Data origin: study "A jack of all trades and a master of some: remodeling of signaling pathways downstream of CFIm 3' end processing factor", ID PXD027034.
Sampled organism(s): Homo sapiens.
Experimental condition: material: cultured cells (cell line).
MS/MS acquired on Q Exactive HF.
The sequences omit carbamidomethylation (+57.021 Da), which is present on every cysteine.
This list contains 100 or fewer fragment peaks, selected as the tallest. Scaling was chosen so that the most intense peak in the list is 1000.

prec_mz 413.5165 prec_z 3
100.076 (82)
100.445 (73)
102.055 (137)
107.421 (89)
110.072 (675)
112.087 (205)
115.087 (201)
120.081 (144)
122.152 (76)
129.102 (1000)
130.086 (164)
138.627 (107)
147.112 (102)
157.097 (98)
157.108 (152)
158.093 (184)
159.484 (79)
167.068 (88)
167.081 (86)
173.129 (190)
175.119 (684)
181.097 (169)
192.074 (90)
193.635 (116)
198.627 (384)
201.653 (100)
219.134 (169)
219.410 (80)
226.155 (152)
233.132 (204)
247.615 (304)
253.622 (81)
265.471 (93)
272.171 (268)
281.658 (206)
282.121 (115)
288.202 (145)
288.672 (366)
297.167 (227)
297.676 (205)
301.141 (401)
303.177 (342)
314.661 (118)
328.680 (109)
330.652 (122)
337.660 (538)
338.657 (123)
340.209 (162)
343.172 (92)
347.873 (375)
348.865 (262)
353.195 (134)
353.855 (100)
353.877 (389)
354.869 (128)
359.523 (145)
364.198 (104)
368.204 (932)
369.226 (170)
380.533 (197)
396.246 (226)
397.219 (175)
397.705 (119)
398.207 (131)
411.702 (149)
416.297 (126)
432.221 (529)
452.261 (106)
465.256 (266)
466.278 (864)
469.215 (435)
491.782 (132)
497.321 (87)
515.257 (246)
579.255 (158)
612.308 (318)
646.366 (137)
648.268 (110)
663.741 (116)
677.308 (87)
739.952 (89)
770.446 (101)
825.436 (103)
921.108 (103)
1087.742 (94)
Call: ARS[Phospho]APPM[Oxidation]EGAR
Estimated probability: 99%
Calculated monoisotopic mass: 1237.5275 Da
Explained intensity: 29%
Bond coverage: 5 of 10
Peak assignments:
102.055	imm(E)
112.087	imm(R-NH3)
157.108	y1-H2O
158.093	y1-NH3
175.119	y1
233.132	b5-H3PO4²⁺
281.658	b6-H3PO4²⁺
282.121	b5²⁺
297.167	b3-H3PO4
303.177	y3
330.652	b6²⁺
338.657	y6²⁺
368.204	b4-H3PO4
432.221	y4
465.256	b5-H3PO4
515.257	y5-CH4SO
579.255	y5
612.308	y6-CH4SO